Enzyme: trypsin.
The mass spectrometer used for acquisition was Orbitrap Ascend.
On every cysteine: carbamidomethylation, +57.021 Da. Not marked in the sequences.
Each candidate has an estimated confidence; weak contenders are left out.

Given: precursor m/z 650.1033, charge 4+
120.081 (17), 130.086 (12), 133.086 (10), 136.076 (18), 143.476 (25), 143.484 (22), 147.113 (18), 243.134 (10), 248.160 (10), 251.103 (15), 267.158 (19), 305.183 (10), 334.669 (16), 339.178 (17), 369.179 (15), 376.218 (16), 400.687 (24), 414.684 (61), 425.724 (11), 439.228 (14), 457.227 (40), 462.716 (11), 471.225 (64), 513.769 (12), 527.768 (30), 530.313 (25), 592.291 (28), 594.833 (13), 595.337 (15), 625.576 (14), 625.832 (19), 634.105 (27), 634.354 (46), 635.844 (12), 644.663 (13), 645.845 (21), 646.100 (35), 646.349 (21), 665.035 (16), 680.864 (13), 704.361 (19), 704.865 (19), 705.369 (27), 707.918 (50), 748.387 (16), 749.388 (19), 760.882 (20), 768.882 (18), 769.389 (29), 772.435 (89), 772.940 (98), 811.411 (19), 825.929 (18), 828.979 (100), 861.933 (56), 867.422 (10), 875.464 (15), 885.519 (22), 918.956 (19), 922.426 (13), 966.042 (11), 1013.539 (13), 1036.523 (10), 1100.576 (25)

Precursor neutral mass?
The expression (m/z − 1.00728) × 4 evaluates to 2596.384 Da.

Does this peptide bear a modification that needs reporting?
Yes. What should be reported: oxidation on M3.

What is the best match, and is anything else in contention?
HRM[+15.9949]INCLLELLELRVDTVAGTK (confident, 99%)

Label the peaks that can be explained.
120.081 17 ?
130.086 12 y1-NH3
133.086 10 ?
136.076 18 ?
143.476 25 ?
143.484 22 ?
147.113 18 y1
243.134 10 internal-LE
248.160 10 y2
251.103 15 ?
267.158 19 ?
305.183 10 y3
334.669 16 b5++
339.178 17 ?
369.179 15 ?
376.218 16 y4
400.687 24 ?
414.684 61 b6++
425.724 11 ?
439.228 14 ?
457.227 40 ?
462.716 11 b7-NH3++
471.225 64 b7++
513.769 12 ?
527.768 30 b8++
530.313 25 y10++
592.291 28 b9++
594.833 13 y11++
595.337 15 y11++ isotope
625.576 14 ?
625.832 19 ?
634.105 27 p-CH4SO++++
634.354 46 p-CH4SO++++ isotope
635.844 12 ?
644.663 13 ?
645.845 21 p-NH3++++
646.100 35 p-NH3++++ isotope
646.349 21 p-NH3++++ 2nd isotope
665.035 16 ?
680.864 13 ?
704.361 19 ?
704.865 19 ?
705.369 27 b11++
707.918 50 y13++
748.387 16 ?
749.388 19 ?
760.882 20 b12-H2O++
768.882 18 ?
769.389 29 ?
772.435 89 y14++
772.940 98 y14++ isotope
811.411 19 ?
825.929 18 ?
828.979 100 y15++
861.933 56 ?
867.422 10 ?
875.464 15 ?
885.519 22 y16++
918.956 19 ?
922.426 13 ?
966.042 11 ?
1013.539 13 ?
1036.523 10 b8-H2O
1100.576 25 ?

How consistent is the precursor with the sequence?
By calculation the m/z is 650.1030, which means an error of +0.5 ppm.